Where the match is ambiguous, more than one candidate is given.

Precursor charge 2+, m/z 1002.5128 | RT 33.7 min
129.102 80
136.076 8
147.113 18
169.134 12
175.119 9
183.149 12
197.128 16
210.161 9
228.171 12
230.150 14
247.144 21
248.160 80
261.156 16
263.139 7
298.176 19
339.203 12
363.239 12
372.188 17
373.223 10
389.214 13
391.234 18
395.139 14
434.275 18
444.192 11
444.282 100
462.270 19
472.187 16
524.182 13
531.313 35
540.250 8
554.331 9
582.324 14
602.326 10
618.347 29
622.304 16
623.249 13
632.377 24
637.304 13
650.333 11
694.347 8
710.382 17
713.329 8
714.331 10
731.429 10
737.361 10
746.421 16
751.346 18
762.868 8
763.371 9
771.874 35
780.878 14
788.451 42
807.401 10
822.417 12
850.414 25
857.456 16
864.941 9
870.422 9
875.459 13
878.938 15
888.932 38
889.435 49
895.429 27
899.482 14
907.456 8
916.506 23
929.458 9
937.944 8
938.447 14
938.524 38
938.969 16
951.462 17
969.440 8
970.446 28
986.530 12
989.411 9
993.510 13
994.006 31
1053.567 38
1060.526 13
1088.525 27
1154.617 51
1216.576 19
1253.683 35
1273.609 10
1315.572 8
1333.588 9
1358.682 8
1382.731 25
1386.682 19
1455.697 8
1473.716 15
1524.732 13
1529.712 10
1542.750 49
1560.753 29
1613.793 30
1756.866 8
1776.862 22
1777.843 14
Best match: KVYAC(+57.02)EVTHQGLSSPVTK - 99%
Mods: carbamidomethylation on C5
Elemental formula: C87H142N24O28S
Precursor error: -1.8 ppm
Backbone bonds with an ion: 15 of 17
Matched peaks: 147.113 (y1); 248.160 (y2); 444.282 (y4); 531.313 (y5); 618.347 (y6); 731.429 (y7); 788.451 (y8); 916.506 (y9); 1053.567 (y10); 1154.617 (y11); 1253.683 (y12); 1382.731 (y13); 1542.750 (y14); 1613.793 (y15); 807.401 (y15 2+); 1776.862 (y16); 888.932 (y16 2+); 228.171 (b2); 391.234 (b3); 462.270 (b4); 622.304 (b5); 751.346 (b6); 850.414 (b7); 951.462 (b8); 1088.525 (b9); 1216.576 (b10); 1273.609 (b11); 637.304 (b11 2+); 1386.682 (b12); 1473.716 (b13); 737.361 (b13 2+); 1560.753 (b14); 780.878 (b14 2+); 1756.866 (b16); 878.938 (b16 2+); 929.458 (b17 2+); 129.102 (y1-H2O); 230.150 (y2-H2O); 899.482 (y9-NH3); 763.371 (y14-NH3 2+); 210.161 (b2-H2O); 373.223 (b3-H2O); 1455.697 (b13-H2O); 870.422 (b16-NH3 2+); 363.239 (a3); 434.275 (a4); 822.417 (a7); 1060.526 (a9); 1358.682 (a12); 993.510 (precursor-H2O 2+); 994.006 (precursor-NH3 2+); 169.134 (internal PV-CO); 197.128 (internal PV); 263.139 (internal VY); 298.176 (internal PVT); 395.139 (internal YAC(+57.02)); 524.182 (internal YAC(+57.02)E); 136.076 (imm Y); 889.435 (y16 2+ 13C)

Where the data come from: Source organism: Homo sapiens. Recorded for this sample: clinical group: histologically normal; time: fetal; material: gut; extract: basic reversed-phase peptide fractionation; method: basic reversed-phase fractionation, LTQ Orbitrap Elite; fraction: 04. How were the ions fragmented? By HCD.